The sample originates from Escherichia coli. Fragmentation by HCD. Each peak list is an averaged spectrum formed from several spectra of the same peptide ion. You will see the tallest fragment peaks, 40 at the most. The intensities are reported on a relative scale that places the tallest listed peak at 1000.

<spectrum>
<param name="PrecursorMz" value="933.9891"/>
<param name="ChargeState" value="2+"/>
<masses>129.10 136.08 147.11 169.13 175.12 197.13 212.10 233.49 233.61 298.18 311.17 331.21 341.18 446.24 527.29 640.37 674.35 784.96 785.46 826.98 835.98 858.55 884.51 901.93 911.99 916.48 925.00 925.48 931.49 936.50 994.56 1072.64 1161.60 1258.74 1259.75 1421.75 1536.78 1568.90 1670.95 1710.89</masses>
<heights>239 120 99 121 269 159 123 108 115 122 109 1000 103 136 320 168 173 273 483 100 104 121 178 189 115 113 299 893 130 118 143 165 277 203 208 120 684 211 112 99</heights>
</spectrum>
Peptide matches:
* RFGLLGYEAATLEDVGR	fairly high, 90%
Bond coverage: 5 of 16 | Taxon: Escherichia coli
What each peak is:
  136.08 imm. Y
  175.12 y1
  331.21 y3
  446.24 y4
  925.48 precursor-NH3^2
  931.49 y9
  936.50 b8
  1421.75 b13
  1536.78 b14
  1710.89 y16